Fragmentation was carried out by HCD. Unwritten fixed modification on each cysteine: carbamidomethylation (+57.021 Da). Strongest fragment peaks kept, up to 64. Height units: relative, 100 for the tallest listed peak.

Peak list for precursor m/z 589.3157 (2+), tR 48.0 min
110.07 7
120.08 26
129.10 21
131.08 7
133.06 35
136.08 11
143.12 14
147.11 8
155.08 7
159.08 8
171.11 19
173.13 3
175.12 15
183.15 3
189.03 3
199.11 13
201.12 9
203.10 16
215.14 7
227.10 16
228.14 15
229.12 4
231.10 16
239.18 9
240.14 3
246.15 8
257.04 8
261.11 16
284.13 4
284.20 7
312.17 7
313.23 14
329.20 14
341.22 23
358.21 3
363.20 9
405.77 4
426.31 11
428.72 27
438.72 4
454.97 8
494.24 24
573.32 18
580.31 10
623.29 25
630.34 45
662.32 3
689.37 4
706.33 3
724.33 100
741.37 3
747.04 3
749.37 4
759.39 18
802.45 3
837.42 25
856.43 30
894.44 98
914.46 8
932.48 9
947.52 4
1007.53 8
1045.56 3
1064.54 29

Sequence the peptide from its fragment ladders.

The neutral mass calculated from the precursor m/z 589.3157 and charge 2+ is 1176.617 Da.

y-ion ladder, read starting at the C-terminus, from H2O plus a proton (19.018):
y1 175.12: +156.10 = R
y3 363.20: +188.08 = a gap that may be G + M, or S + T (this step gives no order)
y4 494.24: +131.04 = M
y5 623.29: +129.05 = E
y6 724.33: +101.04 = T
y7 837.42: +113.09 = L/I
y8 894.44: +57.02 = G
y9 1007.53: +113.09 = L/I
y10 1064.54: +57.01 = G
Remaining mass between the last y ion and MH+: 113.08 = L/I

Reading the b ions from the N-terminus, with a proton (1.007) as the start:
b2 171.11: +170.10 = a gap that may be A + V, or G + L/I (this step gives no order)
b3 284.20: +113.09 = L/I
b4 341.22: +57.02 = G

So far the sequence reads LGLGLTEM[188.08 Da]R, with masses in place of the unread parts. Each L may be isoleucine.

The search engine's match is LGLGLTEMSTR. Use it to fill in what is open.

188.08 Da is ST, whose residues add up to 188.080.
The peptide's calculated mass is 1176.617 Da.

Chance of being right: 0.90
Peak annotations: a2+ (143.12); b2+ (171.11); y1+ (175.12); internal-TE-CO (203.10); internal-LT (215.14); internal-GLG (228.14); internal-TE (231.10); b3+ (284.20); a4+ (313.23); b4+ (341.22); y3+ (363.20); y8-H2O++ (438.72); y4+ (494.24); precursor-H2O++ (580.31); y5+ (623.29); y6-H2O+ (706.33); y6+ (724.33); y7+ (837.42); y8+ (894.44); y9+ (1007.53); y10+ (1064.54)